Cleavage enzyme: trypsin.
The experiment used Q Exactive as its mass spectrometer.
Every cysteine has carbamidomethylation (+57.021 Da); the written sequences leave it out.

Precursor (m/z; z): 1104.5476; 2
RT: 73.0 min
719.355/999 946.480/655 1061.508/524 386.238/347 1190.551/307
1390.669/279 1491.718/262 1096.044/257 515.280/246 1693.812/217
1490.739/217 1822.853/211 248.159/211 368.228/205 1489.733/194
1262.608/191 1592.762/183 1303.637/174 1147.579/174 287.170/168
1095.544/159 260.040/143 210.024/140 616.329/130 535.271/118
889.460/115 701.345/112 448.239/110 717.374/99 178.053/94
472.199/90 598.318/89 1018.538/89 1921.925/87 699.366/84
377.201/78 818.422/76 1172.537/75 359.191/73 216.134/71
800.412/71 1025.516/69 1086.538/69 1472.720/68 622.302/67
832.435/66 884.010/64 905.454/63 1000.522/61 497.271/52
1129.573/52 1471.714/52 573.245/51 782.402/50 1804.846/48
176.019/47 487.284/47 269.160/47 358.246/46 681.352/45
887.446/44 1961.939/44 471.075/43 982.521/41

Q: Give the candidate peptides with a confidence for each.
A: ASKVETTTSLEN[Deamidated]GGLPSSAETK (confidence 0.99)

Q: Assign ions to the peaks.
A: internal SK at 216.134, y2 at 248.159, b3-H2O at 269.160, b3 at 287.170, a4 at 358.246, y3-H2O at 359.191, b4-H2O at 368.228, y3 at 377.201, b4 at 386.238, y4 at 448.239, internal PSSAE at 472.199, a5 at 487.284, b5-H2O at 497.271, b5 at 515.280, y5 at 535.271, b6-H2O at 598.318, b6 at 616.329, y6 at 622.302, b7-H2O at 699.366, y7-H2O at 701.345, b7 at 717.374, y7 at 719.355, b8-H2O at 800.412, b8 at 818.422, y8 at 832.435, b9-H2O at 887.446, y9 at 889.460, b9 at 905.454, y10 at 946.480, b10-H2O at 1000.522, b10 at 1018.538, y20^2+ at 1025.516, y11 at 1061.508, p-H2O^2+ at 1095.544, p-H2O^2+ M+1 at 1096.044, b11-H2O at 1129.573, b11 at 1147.579, y12-H2O at 1172.537, y12 at 1190.551, b12 at 1262.608, y13 at 1303.637, y14 at 1390.669, b15-H2O at 1471.714, b15-NH3 at 1472.720, b15 at 1489.733, b15 M+1 at 1490.739, y15 at 1491.718, y16 at 1592.762, y17 at 1693.812, y18-H2O at 1804.846, y18 at 1822.853, y19 at 1921.925

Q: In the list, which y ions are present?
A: y2, y3, y4, y5, y6, y7, y8, y9, y10, y11, y12, y13, y14, y15, y16, y17, y18, y19 and y20.